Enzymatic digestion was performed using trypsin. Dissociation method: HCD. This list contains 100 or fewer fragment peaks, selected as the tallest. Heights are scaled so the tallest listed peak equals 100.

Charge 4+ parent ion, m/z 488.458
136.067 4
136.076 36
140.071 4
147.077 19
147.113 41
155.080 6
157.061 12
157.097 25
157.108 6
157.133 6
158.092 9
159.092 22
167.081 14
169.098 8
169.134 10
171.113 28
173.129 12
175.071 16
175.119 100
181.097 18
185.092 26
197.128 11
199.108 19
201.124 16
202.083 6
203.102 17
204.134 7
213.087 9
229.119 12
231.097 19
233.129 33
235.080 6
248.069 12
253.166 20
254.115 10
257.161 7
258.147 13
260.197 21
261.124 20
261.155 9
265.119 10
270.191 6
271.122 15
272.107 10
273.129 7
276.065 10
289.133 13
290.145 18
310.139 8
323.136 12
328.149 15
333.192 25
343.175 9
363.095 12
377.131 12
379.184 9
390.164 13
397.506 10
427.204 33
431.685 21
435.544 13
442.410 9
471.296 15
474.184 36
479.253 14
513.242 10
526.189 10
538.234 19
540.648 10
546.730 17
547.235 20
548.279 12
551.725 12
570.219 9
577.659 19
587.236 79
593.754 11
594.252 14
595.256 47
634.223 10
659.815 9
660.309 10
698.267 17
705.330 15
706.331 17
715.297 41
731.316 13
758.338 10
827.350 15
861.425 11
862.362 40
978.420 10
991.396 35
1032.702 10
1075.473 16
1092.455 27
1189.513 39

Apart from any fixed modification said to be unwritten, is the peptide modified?
Yes, the peptide has carbamidomethylation on C6 and carbamidomethylation on C13.

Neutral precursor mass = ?
Taking the proton mass 1.00728 off the m/z and then multiplying by 4 gives 1949.803 Da.

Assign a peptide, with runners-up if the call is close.
PSSSDC[Carbamidomethyl]KPTEFQC[Carbamidomethyl]HDR
Confidence in the match: 99%
Lower-ranked matches: none found

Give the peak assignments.
y1 175.12
y4 587.24
y9++ 595.26
y5 715.30
y6 862.36
y9 1189.51
b5 474.18
y7 991.40
y3 427.20
y8 1092.46
b2 185.09
a2 157.10
y6++ 431.69
y8++ isotope 547.24
y2 290.15
y5-NH3 698.27
y8++ 546.73
internal PTE 328.15
b2-H2O 167.08
internal SDC[Carbamidomethyl] 363.10
internal SSSD 377.13
b3-H2O 254.12
y1-NH3 158.09
internal PTE-H2O 310.14
y1-H2O 157.11

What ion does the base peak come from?
Peak m/z 175.119 -> y1: the last residue (R), charge 1+.

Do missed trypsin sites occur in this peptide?
No missed cleavages.

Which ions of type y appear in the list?
y1, y2, y3, y4, y5, y6, y7, y8 and y9.

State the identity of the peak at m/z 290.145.
What appears at m/z 290.145 is y2, namely the last 2 residues (DR), charge 1+.